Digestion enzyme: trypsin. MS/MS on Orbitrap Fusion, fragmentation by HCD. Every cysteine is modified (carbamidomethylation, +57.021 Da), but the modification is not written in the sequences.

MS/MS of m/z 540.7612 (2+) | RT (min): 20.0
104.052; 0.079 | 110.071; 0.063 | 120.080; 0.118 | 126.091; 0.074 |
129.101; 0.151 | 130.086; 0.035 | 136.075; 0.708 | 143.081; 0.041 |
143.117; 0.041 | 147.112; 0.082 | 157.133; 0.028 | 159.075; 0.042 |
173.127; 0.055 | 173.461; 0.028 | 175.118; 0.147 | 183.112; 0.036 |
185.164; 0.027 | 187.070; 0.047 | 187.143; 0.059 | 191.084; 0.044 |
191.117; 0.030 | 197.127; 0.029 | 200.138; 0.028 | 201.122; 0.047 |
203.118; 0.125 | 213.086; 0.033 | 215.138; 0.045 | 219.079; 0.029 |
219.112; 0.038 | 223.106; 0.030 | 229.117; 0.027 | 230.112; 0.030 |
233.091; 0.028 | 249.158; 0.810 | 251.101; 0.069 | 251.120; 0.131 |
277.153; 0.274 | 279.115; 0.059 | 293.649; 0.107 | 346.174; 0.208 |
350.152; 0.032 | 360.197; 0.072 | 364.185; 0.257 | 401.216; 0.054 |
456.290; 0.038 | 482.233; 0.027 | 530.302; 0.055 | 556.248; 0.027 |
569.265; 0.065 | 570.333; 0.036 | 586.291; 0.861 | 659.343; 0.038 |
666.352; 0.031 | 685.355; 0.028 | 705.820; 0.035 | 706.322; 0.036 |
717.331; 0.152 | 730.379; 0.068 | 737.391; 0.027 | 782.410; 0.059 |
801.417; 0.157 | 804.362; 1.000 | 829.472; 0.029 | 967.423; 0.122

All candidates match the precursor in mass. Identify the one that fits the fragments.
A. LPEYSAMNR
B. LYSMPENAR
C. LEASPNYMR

Best fit: B
How many b and y ions does each candidate match? 2 for A, 9 for B and 2 for C.

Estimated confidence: 0.99
Fragment ions:
imm M: 104.05
imm Y: 136.08
y1: 175.12
SM-CO internal: 191.08
SM internal: 219.08
YS-CO internal: 223.11
YS-H2O internal: 233.09
a2: 249.16
YS internal: 251.10
b2: 277.15
y5++: 293.65
b3-H2O: 346.17
y3: 360.20
b3: 364.19
y5-NH3: 569.27
y5: 586.29
y6: 717.33
y7: 804.36
y8: 967.42